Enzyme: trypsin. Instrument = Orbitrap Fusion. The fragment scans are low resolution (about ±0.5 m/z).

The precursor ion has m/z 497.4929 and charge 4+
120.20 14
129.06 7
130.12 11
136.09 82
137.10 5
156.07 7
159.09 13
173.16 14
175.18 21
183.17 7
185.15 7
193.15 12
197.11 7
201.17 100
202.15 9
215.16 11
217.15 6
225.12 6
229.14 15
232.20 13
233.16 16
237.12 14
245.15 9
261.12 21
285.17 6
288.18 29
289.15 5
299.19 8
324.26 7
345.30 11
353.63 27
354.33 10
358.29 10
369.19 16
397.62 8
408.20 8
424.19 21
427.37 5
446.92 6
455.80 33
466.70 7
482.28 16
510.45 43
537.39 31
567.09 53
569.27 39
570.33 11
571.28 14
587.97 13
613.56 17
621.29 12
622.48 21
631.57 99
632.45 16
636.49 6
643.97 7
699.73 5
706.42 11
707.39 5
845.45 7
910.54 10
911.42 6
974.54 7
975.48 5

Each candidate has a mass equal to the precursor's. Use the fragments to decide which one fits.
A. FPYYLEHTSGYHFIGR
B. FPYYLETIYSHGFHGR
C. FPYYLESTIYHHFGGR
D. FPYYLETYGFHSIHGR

Answer D: FPYYLETYGFHSIHGR. Ion types: b and y; matched: 10 for A, 14 for B, 11 for C and 19 for D.

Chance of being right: 99%
Fragment annotation: 136.09 immonium Y, 175.18 y1, 185.15 y3^2, 215.16 y2-NH3, 217.15 a2, 232.20 y2, 245.15 b2, 285.17 y5^2, 369.19 y3, 408.20 b3, 427.37 y7^2, 446.92 y8-H2O^2, 455.80 y8^2, 482.28 y4, 537.39 y9^2, 569.27 y5, 570.33 y5 M+1, 571.28 b4, 587.97 y10^2, 706.42 y6, 707.39 y6 M+1, 910.54 y8